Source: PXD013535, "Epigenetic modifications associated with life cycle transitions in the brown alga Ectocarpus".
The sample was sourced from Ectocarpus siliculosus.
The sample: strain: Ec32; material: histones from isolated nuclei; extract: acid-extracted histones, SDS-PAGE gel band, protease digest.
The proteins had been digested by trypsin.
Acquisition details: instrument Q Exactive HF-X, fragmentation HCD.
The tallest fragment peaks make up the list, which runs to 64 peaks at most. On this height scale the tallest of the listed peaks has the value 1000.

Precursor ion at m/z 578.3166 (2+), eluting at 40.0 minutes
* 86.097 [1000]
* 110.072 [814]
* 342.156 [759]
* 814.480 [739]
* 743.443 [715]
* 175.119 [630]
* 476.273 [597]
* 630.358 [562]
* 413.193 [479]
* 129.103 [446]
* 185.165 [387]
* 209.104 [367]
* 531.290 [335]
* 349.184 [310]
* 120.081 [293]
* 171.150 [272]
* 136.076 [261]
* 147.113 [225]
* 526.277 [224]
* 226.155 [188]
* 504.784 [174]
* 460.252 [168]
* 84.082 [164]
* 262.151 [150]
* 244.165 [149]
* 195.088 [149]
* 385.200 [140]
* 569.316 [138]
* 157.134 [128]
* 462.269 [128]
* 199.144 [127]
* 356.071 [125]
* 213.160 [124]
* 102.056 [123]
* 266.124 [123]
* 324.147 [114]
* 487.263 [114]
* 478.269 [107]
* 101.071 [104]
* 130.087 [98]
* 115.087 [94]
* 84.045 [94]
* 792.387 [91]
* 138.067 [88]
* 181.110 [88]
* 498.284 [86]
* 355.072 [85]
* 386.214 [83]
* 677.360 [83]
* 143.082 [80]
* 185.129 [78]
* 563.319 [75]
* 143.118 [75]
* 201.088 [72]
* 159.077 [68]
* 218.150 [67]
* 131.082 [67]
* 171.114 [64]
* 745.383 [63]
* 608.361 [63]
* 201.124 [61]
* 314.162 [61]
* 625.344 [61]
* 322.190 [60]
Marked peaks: 86.097 (immonium L/I) | 110.072 (immonium H) | 120.081 (immonium F) | 143.118 (internal VA-CO) | 157.134 (internal AI-CO) | 171.114 (internal VA) | 175.119 (y1) | 181.110 (internal HA-CO) | 185.129 (internal AI) | 185.165 (internal IV-CO) | 195.088 (internal GH) | 209.104 (internal HA) | 213.160 (internal IV) | 266.124 (internal GHA) | 314.162 (a3) | 322.190 (internal HAI) | 324.147 (b3-H2O) | 342.156 (b3) | 385.200 (a4) | 413.193 (b4) | 460.252 (y4) | 476.273 (y9^2) | 498.284 (a5) | 504.784 (y10^2) | 526.277 (b5) | 531.290 (y5) | 569.316 (precursor-H2O^2) | 625.344 (b6) | 630.358 (y6) | 743.443 (y7) | 814.480 (y8)
Top hit: FGHAIVAGIDR
Reliability: confident, 99%
Modified residues: none; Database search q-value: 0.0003; Organism: Ectocarpus siliculosus; Precursor neutral mass: 1154.619 Da; Residues the ladder does not order: G8-D10